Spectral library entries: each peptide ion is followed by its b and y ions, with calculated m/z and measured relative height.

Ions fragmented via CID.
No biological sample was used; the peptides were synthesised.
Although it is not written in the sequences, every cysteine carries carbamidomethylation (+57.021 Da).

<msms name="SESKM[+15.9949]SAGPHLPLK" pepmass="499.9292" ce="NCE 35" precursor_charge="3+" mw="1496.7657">
<peak_mz>641.353 676.337 571.269 470.334 533.789 217.082 357.250 381.237 352.726 432.209 514.727 761.467 619.795 333.642 416.756 597.837 704.445 147.113 260.197 304.114 460.272 607.393 705.874 216.608 397.671 446.197 666.276 737.313 794.335</peak_mz>
<i>1.00 0.72 0.21 0.16 0.16 0.14 0.14 0.14 0.12 0.12 0.12 0.12 0.09 0.07 0.07 0.07 0.07 0.05 0.05 0.05 0.05 0.05 0.05 0.02 0.02 0.02 0.02 0.02 0.02</i>
<assignment>"y12²⁺" "b13²⁺" "b11²⁺" "y4" "y10²⁺" "b2" "y3" "y7²⁺" "y6²⁺" "b4" "b10²⁺" "y7" "b12²⁺" "b6²⁺" "y8²⁺" "y11²⁺" "y6" "y1" "y2" "b3" "y9²⁺" "y5" "y13²⁺" "b4²⁺" "b8²⁺" "b9²⁺" "b6" "b7" "b8"</assignment>
</msms>

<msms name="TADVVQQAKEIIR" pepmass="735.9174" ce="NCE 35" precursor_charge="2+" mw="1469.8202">
<peak_mz>985.579 857.520 649.875 1084.647 592.320 729.462 530.330 288.119 658.425 542.827 401.287 387.187 1070.548 685.394 1183.632 486.256 1296.716 813.410 493.293 1298.743 614.314 742.373 941.505 535.777 648.862</peak_mz>
<i>1.00 0.60 0.54 0.52 0.48 0.40 0.37 0.34 0.31 0.29 0.21 0.17 0.13 0.12 0.12 0.11 0.11 0.08 0.06 0.05 0.04 0.03 0.03 0.01 0.01</i>
<assignment>"y8" "y7" "y11²⁺" "y9" "b11²⁺" "y6" "y4" "b3" "y5" "y9²⁺" "y3" "b4" "b10" "y12²⁺" "b11" "b5" "b12" "b8" "y8²⁺" "y11" "b6" "b7" "b9" "b10²⁺" "b12²⁺"</assignment>
</msms>

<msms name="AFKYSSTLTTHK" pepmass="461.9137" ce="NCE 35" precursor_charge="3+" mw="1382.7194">
<peak_mz>449.737 486.267 583.314 599.351 519.267 785.383 656.848 300.179 385.219 437.735 350.703 619.314 219.113 684.335 243.637 510.271 700.399 597.303 284.172 347.208 394.219 500.261 787.431 393.195 898.467 147.113 1037.526 299.155 342.671 1100.562</peak_mz>
<i>1.00 0.77 0.70 0.29 0.25 0.21 0.14 0.13 0.13 0.13 0.11 0.09 0.08 0.08 0.07 0.07 0.06 0.05 0.04 0.04 0.04 0.04 0.04 0.03 0.03 0.02 0.02 0.01 0.01 0.01</i>
<assignment>"b8²⁺" "y4" "y10²⁺" "y5" "y9²⁺" "b7" "y11²⁺" "y5²⁺" "y3" "y8²⁺" "y6²⁺" "b11²⁺" "b2" "b6" "y4²⁺" "b4" "y6" "b5" "y2" "b3" "y7²⁺" "b9²⁺" "y7" "b7²⁺" "b8" "y1" "y9" "b5²⁺" "b6²⁺" "b10"</assignment>
</msms>

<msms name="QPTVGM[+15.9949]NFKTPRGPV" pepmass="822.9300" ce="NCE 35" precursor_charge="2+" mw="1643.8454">
<peak_mz>525.314 626.362 715.864 764.390 754.457 1120.546 1219.625 687.353 609.303 710.374 1019.498 610.316 891.403 901.525 1015.568 581.805 758.901 744.334 1162.604</peak_mz>
<i>1.00 0.83 0.44 0.44 0.33 0.33 0.33 0.28 0.22 0.22 0.22 0.17 0.17 0.17 0.17 0.11 0.11 0.06 0.06</i>
<assignment>"y5" "y6" "b13²⁺" "b14²⁺" "y7" "b10" "y11" "b12²⁺" "b11²⁺" "y13²⁺" "b9" "y11²⁺" "b8" "y8" "y9" "y10²⁺" "y14²⁺" "b7" "y10"</assignment>
</msms>

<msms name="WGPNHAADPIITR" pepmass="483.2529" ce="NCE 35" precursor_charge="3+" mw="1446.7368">
<peak_mz>599.388 300.197 425.186 389.251 602.825 631.336 473.712 849.364 357.711 502.335 530.254 637.320 714.414 367.672 276.167 455.204 244.108 785.452 332.154 734.337 592.263 663.300 175.119 341.161 428.748 497.277 586.796 195.129 251.671 554.299 946.417 393.229</peak_mz>
<i>1.00 0.89 0.86 0.71 0.58 0.53 0.48 0.26 0.19 0.18 0.18 0.17 0.14 0.12 0.10 0.10 0.09 0.07 0.06 0.06 0.04 0.04 0.03 0.03 0.03 0.03 0.03 0.02 0.02 0.02 0.02 0.01</i>
<assignment>"y5" "y5²⁺" "b8²⁺" "y3" "y11²⁺" "y12²⁺" "b9²⁺" "b8" "y6²⁺" "y4" "b10²⁺" "b12²⁺" "y6" "b7²⁺" "y2" "b4" "b2" "y7" "b6²⁺" "b7" "b5" "b6" "y1" "b3" "y8²⁺" "y9²⁺" "b11²⁺" "y3²⁺" "y4²⁺" "y10²⁺" "b9" "y7²⁺"</assignment>
</msms>

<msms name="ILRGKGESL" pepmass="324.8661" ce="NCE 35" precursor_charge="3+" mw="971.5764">
<peak_mz>421.248 430.253 373.711 132.102 377.732 313.211 219.134 227.175</peak_mz>
<i>1.00 0.84 0.11 0.09 0.06 0.05 0.02 0.02</i>
<assignment>"b8²⁺" "y8²⁺" "y7²⁺" "y1" "b7²⁺" "b6²⁺" "y2" "b2"</assignment>
</msms>

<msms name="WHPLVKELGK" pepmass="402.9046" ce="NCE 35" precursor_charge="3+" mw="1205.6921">
<peak_mz>442.284 510.814 324.146 446.261 502.290 530.801 159.113 393.758 317.218 574.356 633.351 287.682 673.424 381.227 534.282</peak_mz>
<i>1.00 0.47 0.36 0.09 0.09 0.09 0.08 0.08 0.06 0.06 0.06 0.04 0.04 0.02 0.02</i>
<assignment>"y8²⁺" "y9²⁺" "b2" "y4" "b8²⁺" "b9²⁺" "y3²⁺" "y7²⁺" "y3" "y5" "b5" "y5²⁺" "y6" "b6²⁺" "b4"</assignment>
</msms>

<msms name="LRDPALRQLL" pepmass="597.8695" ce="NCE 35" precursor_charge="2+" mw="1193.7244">
<peak_mz>810.520 385.219 541.327 532.322 925.547 411.751 475.780 270.192 553.309 666.393 529.346 463.277 642.430 822.494 482.272 713.467</peak_mz>
<i>1.00 0.58 0.48 0.25 0.11 0.09 0.08 0.07 0.07 0.06 0.03 0.02 0.02 0.02 0.01 0.01</i>
<assignment>"y7" "b3" "y9²⁺" "b9²⁺" "y8" "b7²⁺" "b8²⁺" "b2" "b5" "b6" "y4" "y8²⁺" "y5" "b7" "b4" "y6"</assignment>
</msms>